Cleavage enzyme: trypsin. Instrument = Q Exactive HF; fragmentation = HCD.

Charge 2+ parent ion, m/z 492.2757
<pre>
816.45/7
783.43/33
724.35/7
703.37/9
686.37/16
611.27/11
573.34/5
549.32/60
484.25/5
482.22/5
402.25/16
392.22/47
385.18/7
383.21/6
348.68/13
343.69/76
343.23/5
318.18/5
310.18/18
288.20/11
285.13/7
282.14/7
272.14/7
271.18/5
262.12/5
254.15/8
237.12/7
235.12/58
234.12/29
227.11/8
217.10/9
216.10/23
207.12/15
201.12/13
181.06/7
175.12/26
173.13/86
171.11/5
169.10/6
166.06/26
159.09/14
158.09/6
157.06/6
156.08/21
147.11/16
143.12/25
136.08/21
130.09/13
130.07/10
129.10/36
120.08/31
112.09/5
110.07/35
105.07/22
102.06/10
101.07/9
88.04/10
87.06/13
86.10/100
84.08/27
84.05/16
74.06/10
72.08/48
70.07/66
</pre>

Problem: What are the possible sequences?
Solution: {"SIPHFLNR": "99%"}

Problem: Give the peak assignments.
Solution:
m/z 70.07: immonium P
m/z 86.10: immonium L/I
m/z 87.06: immonium N
m/z 110.07: immonium H
m/z 112.09: immonium R-NH3
m/z 120.08: immonium F
m/z 158.09: y1-NH3
m/z 173.13: a2
m/z 175.12: y1
m/z 201.12: b2
m/z 207.12: int(PH-CO)
m/z 235.12: int(PH)
m/z 272.14: y2-NH3
m/z 285.13: int(HF)
m/z 343.69: y5(2+)
m/z 392.22: y6(2+)
m/z 402.25: y3
m/z 549.32: y4
m/z 686.37: y5
m/z 783.43: y6

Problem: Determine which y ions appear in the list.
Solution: y1, y3, y4, y5 and y6.